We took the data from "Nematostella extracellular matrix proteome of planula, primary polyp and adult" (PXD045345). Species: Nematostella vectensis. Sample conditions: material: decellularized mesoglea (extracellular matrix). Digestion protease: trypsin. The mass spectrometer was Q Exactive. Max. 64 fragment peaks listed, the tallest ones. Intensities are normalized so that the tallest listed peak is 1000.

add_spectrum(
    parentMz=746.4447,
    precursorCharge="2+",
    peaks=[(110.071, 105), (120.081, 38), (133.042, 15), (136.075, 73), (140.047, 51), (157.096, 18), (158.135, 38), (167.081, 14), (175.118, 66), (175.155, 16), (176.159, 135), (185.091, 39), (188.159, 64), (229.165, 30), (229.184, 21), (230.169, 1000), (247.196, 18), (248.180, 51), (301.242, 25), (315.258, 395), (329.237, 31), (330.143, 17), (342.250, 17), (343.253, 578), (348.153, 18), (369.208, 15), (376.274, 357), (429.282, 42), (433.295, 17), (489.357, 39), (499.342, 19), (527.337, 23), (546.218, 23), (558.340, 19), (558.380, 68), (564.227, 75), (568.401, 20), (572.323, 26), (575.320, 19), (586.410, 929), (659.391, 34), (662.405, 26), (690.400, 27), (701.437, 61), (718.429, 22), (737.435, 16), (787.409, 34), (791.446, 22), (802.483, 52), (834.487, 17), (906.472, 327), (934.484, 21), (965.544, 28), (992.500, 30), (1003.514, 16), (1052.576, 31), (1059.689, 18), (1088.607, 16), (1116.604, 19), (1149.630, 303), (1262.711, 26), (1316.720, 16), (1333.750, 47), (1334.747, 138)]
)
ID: (tmt)-LPSYTDPIK(tmt) - 99%
Elemental formula: C64[13C]8H116N12[15N]2O19
Intensity explained: 77%
Cleavages seen: 8 of 8
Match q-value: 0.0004
Protein match: Pre-rRNA-processing protein TSR1 homolog (NEMVEDRAFT_v1g170367, A7SGF5)
Measured neutral mass: 1490.875 Da
Annotation:
136.075,Y immonium
157.096,PS-CO internal
167.081,PS-H2O internal
185.091,PS internal
230.169,cleaved tag
315.258,a1
330.143,PSY-H2O internal
343.253,b1
348.153,PSY internal
376.274,y1
489.357,y2
499.342,a3
527.337,b3
564.227,PSYTD internal
568.401,y3-H2O
575.320,y8²⁺
586.410,y3
662.405,a4
690.400,b4
701.437,y4
737.435,precursor-H2O²⁺
791.446,b5
802.483,y5
906.472,b6
965.544,y6
1052.576,y7
1088.607,a8
1116.604,b8
1149.630,y8